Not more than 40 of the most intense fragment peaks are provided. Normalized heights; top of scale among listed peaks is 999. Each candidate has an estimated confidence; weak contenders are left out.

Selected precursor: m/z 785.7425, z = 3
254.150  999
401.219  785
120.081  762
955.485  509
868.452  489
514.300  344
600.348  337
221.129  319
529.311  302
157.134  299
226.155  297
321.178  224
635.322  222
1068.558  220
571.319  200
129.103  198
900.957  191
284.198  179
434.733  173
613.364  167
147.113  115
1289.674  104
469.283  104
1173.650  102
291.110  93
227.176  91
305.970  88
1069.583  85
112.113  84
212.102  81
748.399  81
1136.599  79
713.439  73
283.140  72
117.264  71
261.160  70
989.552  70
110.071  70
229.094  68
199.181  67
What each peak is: 110.071 imm(H), 112.113 a(1), 120.081 imm(F), 129.103 y(1)-H2O, 147.113 y(1), 226.155 a(2), 229.094 internal NN, 254.150 b(2), 261.160 internal FL, 321.178 y(3), 401.219 b(3), 434.733 y(8)^2+, 514.300 b(4), 571.319 y(5), 613.364 b(5), 868.452 y(8), 955.485 b(9), 1068.558 y(10)
Proposed peptides:
1. (+26)-INFLVNNGGGQFLSPAEHISSK | 40%
2. anything else | 60%
Neutral mass: 2354.206 Da

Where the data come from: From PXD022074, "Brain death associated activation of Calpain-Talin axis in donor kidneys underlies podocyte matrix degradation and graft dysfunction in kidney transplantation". Taxonomy: Homo sapiens. The sample: run type: fraction series; material: kidney cortex biopsy, pooled; fraction: gel slice 17. The sample was digested using trypsin. The peptides were measured on Q Exactive HF.